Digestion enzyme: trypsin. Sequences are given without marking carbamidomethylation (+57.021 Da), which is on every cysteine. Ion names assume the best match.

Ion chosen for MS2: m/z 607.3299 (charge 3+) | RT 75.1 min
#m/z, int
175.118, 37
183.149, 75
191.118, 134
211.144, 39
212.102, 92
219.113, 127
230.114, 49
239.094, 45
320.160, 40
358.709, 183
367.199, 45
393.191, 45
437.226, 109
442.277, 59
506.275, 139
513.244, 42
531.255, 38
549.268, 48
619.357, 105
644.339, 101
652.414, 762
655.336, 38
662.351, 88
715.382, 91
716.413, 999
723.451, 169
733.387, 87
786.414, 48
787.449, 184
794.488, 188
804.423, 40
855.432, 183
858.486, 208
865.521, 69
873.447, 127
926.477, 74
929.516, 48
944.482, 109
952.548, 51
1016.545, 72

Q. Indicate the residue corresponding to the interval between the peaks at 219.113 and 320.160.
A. Peak-to-peak difference 101.047; matches threonine (T), residue mass 101.048.

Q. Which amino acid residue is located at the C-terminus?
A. R, that is, arginine.

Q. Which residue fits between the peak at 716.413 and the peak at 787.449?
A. Delta = 71.036; match: alanine (A) (residue mass 71.037).

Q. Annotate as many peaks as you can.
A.
- 175.118: y1
- 183.149: internal-PL-28
- 191.118: a2
- 211.144: internal-PL
- 212.102: internal-ASA-18
- 219.113: b2
- 230.114: internal-ASA
- 320.160: b3
- 358.709: y6^2
- 393.191: y3
- 442.277: y4-64
- 506.275: y4
- 531.255: b6-18
- 549.268: b6
- 619.357: y5
- 644.339: b7-18
- 652.414: y6-64
- 662.351: b7
- 716.413: y6
- 723.451: y7-64
- 733.387: b8
- 786.414: b9-18
- 787.449: y7
- 794.488: y8-64
- 804.423: b9
- 858.486: y8
- 865.521: y9-64
- 873.447: b10-18
- 929.516: y9
- 944.482: b11-18
- 1016.545: y10

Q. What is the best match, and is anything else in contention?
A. FATASALAASAAAPLLM[Oxidation]AR (confidence 99%)

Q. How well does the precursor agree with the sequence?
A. Theoretical m/z = 607.3293, thus error = +0.9 ppm.

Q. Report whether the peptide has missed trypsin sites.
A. Missed sites: 0.

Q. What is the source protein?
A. Large ribosomal subunit protein uL4 C-terminal domain-containing protein (SMACR_02606, A0A8S9A057), residues 121 to 139.